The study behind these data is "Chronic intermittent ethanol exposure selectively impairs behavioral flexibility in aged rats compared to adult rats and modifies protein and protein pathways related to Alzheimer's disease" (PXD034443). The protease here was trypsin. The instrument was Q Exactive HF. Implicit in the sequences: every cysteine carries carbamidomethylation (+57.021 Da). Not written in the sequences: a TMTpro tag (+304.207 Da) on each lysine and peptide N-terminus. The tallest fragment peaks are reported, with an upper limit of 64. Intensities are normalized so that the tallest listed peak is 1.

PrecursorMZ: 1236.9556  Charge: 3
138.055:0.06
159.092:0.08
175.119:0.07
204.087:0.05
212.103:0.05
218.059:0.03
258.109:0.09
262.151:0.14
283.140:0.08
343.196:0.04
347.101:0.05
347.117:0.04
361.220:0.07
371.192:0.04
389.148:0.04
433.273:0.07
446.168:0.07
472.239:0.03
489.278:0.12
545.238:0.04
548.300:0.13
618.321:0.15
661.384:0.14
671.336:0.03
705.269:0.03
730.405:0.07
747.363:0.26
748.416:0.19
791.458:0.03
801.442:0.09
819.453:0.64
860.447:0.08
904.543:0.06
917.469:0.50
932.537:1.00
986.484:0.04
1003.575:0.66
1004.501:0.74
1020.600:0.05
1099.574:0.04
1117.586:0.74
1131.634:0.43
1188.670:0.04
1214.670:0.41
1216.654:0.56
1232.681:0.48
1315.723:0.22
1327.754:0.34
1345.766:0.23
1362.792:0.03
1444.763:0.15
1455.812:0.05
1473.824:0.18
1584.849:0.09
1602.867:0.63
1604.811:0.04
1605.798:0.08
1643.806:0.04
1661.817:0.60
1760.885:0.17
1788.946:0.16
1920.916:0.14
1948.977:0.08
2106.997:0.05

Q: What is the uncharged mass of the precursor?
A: With 1.00728 as the proton mass, (m/z − 1.00728) × 3 = 3707.845 Da.

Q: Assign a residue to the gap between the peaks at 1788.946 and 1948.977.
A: The difference is 160.031, which corresponds to cysteine (C) with carbamidomethylation, residue mass 160.031.

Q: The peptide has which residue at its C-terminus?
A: R, arginine.

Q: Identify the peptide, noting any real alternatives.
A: QDLSAIAQTLQEWCVGCEVVLSGIEEQVSR
ID confidence: 99%

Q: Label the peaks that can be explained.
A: 159.092 is Imm-W | 175.119 is y1 | 218.059 is int GC | 258.109 is int QE | 262.151 is y2 | 343.196 is int QTL | 347.101 is int GCE | 347.117 is int WC | 361.220 is y3 | 371.192 is int LQE | 389.148 is int CEV | 433.273 is b1 | 446.168 is int VGCE | 472.239 is int TLQE | 489.278 is y4 | 548.300 is b2 | 618.321 is y5 | 661.384 is b3 | 730.405 is b4-H2O | 747.363 is y6 | 748.416 is b4 | 791.458 is a5 | 801.442 is b5-H2O | 819.453 is b5 | 860.447 is y7 | 904.543 is a6 | 917.469 is y8 | 932.537 is b6 | 986.484 is y9-H2O | 1003.575 is b7 | 1004.501 is y9 | 1099.574 is y10-H2O | 1117.586 is y10 | 1131.634 is b8 | 1214.670 is b9-H2O | 1216.654 is y11 | 1232.681 is b9 | 1315.723 is y12 | 1327.754 is b10-H2O | 1345.766 is b10 | 1444.763 is y13 | 1455.812 is b11-H2O | 1473.824 is b11 | 1584.849 is b12-H2O | 1602.867 is b12 | 1643.806 is y15-H2O | 1661.817 is y15 | 1760.885 is y16 | 1788.946 is b13 | 1920.916 is y17 | 1948.977 is b14 | 2106.997 is y18

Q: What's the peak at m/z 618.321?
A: m/z 618.321 is assigned as y5, that is, the last 5 residues (EQVSR), charge 1+.

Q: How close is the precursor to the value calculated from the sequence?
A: Error in ppm: -0.3 (calculated m/z 1236.9559).

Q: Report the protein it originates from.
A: COP9 signalosome subunit 7A (Cops7a, G3V8Z9), residues 184 to 213.

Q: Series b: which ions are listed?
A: b1, b2, b3, b4, b5, b6, b7, b8, b9, b10, b11, b12, b13 and b14.